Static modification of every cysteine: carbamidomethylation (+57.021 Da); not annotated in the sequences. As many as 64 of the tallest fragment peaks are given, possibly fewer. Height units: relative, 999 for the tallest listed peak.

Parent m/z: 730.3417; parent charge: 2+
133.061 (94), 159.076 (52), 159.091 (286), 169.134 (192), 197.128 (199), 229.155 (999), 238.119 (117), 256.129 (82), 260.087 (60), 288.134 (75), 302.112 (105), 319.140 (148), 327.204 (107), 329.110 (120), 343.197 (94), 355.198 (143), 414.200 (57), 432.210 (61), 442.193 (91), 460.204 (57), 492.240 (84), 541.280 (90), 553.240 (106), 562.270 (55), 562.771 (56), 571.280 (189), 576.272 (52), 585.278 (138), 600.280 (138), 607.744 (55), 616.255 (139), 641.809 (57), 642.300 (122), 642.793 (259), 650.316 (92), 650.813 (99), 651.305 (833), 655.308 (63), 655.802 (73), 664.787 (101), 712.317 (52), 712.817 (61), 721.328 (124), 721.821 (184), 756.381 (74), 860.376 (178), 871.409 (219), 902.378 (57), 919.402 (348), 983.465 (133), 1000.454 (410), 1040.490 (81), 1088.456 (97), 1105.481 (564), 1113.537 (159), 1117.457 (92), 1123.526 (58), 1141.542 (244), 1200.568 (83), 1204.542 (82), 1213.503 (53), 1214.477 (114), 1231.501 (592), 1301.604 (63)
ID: ASPVWGRDGNTWN
Confidence: high
Theoretical neutral mass: 1458.6640 Da
Precursor error: +3.3 ppm
Bond coverage: 7 of 12
Order taken from the database: A1-S2, G6-N10
Fragment assignments:
- y1, 133.06
- y2, 319.14
- y8, 919.40
- y8^2, 460.20
- y9, 1105.48
- y9^2, 553.24
- y10, 1204.54
- y11, 1301.60
- y11^2, 651.31
- b2, 159.08
- b3, 256.13
- b4, 355.20
- b5, 541.28
- b10, 1040.49
- b11, 1141.54
- y2-17, 302.11
- y8-17, 902.38
- y9-17, 1088.46
- y11-18^2, 642.30
- y11-17^2, 642.79
- b3-18, 238.12
- b11-18, 1123.53
- b11-18^2, 562.27
- b12-18^2, 655.31
- b12-17^2, 655.80
- a4, 327.20
- a11, 1113.54
- p-18^2, 721.33
- p-17^2, 721.82
- internal PV-28, 169.13
- internal PV, 197.13
- internal TW, 288.13
- imm(W), 159.09
- b11-18^2+i, 562.77

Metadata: Recorded for this sample: run type: standard. MS/MS fragmentation: HCD. Origin: chemical peptide synthesis.